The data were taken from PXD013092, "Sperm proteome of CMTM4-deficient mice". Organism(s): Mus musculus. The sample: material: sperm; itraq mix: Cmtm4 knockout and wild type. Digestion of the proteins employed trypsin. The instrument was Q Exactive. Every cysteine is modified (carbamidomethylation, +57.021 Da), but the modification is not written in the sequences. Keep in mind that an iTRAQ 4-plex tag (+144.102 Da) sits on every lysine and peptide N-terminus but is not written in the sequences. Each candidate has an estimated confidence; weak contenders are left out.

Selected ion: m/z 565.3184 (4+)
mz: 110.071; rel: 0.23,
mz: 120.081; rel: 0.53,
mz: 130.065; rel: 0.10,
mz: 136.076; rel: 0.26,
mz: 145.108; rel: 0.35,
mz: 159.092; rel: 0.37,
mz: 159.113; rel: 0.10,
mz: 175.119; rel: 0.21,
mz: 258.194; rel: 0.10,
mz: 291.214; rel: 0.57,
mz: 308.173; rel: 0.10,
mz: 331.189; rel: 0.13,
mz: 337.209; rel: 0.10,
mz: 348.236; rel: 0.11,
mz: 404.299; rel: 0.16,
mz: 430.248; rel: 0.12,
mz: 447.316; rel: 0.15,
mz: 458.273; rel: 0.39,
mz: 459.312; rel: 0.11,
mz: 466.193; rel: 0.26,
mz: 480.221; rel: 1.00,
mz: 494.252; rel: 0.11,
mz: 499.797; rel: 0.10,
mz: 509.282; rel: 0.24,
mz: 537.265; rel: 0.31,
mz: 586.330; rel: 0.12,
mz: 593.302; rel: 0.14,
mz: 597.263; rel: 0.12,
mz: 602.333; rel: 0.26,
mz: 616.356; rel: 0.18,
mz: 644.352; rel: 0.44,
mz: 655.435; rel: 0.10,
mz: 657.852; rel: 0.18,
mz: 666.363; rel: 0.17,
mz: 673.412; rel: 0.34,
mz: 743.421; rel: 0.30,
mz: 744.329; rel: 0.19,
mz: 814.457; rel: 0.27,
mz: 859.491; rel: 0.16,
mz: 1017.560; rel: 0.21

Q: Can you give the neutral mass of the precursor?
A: It comes to 2257.244 Da, via (m/z − 1.00728) × 4.

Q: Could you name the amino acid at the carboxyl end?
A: Arginine, i.e. R.

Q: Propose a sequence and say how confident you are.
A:
#1 LAEWVAIQSVSAWPEKR (very high, 99%)

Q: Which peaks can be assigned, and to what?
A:
| m/z | ion |
|---|---|
| 175.119 | y1 |
| 447.316 | y2 |
| 673.412 | y4 |
| 337.209 | y4++ |
| 859.491 | y5 |
| 430.248 | y5++ |
| 1017.560 | y7 |
| 509.282 | y7++ |
| 602.333 | y9++ |
| 666.363 | y10++ |
| 258.194 | b1 |
| 458.273 | b3 |
| 644.352 | b4 |
| 743.421 | b5 |
| 814.457 | b6 |
| 657.852 | y10-NH3++ |
| 616.356 | a4 |
| 159.092 | W immonium |
| 145.108 | intact tag |

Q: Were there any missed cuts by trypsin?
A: 1 missed, following K16.

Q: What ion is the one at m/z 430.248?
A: m/z 430.248 is identified as y5++, representing the last 5 residues (WPEKR), charge 2+.

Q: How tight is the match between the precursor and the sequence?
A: Calculated m/z: 565.3188; error: -0.8 ppm.

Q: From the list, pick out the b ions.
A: b1, b3, b4, b5 and b6.